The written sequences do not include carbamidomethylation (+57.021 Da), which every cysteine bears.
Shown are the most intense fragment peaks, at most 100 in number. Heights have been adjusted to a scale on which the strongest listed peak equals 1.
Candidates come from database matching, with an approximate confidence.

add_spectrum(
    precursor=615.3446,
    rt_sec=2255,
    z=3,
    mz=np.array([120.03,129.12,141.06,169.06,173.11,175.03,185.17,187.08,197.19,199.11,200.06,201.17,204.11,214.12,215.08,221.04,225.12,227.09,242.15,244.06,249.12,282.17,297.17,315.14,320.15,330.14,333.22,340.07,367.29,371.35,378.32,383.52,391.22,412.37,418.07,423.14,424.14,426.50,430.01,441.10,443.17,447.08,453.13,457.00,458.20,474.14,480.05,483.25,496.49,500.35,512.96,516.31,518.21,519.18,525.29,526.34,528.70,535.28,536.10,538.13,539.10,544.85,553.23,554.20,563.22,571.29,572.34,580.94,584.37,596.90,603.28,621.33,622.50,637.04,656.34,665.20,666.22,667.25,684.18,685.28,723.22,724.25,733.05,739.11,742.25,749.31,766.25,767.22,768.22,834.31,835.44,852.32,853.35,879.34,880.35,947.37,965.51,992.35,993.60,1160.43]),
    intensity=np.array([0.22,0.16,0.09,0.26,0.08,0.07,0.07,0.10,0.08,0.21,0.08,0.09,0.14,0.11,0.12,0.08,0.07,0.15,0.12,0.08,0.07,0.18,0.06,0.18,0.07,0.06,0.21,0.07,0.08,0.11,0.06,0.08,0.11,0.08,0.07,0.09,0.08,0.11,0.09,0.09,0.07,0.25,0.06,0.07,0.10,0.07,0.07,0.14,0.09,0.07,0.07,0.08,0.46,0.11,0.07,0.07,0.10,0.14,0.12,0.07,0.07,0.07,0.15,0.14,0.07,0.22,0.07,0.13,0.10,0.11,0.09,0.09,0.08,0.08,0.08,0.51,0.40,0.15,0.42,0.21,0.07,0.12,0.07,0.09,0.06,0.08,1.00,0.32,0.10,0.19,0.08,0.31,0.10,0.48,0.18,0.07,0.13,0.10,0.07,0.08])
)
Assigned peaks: 204.11 y2; 447.08 y4; 518.21 y5; 665.20 y6; 766.25 y7; 879.34 y8; 992.35 y9; 1160.43 y11; 580.94 y11^2; 242.15 b2; 458.20 b4; 571.29 b5; 684.18 b6; 852.32 b8; 965.51 b9; 483.25 b9^2; 187.08 y2-NH3; 315.14 y3-H2O; 749.31 y7-NH3; 441.10 b4-NH3; 553.23 b5-H2O; 947.37 b9-H2O; 474.14 b9-H2O^2; 214.12 a2; 333.22 y3 or y6^2; 120.03 immonium F; 519.18 y5+i; 572.34 b5+i; 685.28 b6+i; 767.22 y7+i; 853.35 b8+i; 880.35 y8+i
Putative peptide: QLESLLPALITFANEGK, probability 0.99
Intensity explained: 50%
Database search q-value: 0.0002
Protein's organism: Drosophila melanogaster
Observed mass: 1843.012 Da
Order not shown by the fragments: Q1-L2, E3-S4, P7-A8, N14-E15, G16-K17

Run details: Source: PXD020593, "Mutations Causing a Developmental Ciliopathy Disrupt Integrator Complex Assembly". Species in the dataset: Drosophila melanogaster and Homo sapiens. Protease used: trypsin. The instrument used was Orbitrap Fusion. Fragment tolerance: 0.5 m/z.